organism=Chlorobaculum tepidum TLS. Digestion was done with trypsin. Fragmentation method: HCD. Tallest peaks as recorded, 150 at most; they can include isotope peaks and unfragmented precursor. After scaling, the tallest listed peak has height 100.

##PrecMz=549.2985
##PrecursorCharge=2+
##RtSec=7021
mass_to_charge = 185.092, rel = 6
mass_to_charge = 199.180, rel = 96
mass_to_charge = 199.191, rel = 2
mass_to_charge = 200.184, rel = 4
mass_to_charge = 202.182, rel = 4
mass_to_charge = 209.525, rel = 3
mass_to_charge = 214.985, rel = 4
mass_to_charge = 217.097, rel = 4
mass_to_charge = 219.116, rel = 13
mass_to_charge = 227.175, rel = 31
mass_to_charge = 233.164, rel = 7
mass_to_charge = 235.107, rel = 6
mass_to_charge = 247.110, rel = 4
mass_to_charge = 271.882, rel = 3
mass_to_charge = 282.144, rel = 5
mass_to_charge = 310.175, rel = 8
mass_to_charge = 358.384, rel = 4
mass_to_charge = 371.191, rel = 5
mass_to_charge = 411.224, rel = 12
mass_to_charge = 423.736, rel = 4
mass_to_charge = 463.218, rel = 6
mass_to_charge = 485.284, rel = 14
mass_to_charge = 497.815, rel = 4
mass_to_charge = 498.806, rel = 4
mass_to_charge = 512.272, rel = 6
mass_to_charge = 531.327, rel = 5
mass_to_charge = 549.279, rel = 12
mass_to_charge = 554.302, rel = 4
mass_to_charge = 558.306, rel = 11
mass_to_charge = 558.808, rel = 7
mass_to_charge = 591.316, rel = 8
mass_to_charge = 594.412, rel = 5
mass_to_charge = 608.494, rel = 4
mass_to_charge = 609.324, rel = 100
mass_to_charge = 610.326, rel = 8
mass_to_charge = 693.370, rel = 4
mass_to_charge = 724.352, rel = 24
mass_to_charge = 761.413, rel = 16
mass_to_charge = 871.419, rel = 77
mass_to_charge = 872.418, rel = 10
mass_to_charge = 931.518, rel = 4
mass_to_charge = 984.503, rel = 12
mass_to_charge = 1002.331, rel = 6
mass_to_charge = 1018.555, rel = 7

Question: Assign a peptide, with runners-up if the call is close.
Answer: LLFDPTTYK
P(correct): 99%

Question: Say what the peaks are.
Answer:
199.180	a2
200.184	a2 M+1
227.175	b2
310.175	y2
411.224	y3
463.218	internal PTTY
512.272	y4
591.316	y5-18
609.324	y5
610.326	y5 M+1
724.352	y6
871.419	y7
872.418	y7 M+1
984.503	y8
Likely co-fragmented peptide: M[Oxidation]VIGIPSGITEVEKR [z=3] - b2 247.110, y4 531.327, y6 761.413, y8 931.518, y9 1018.555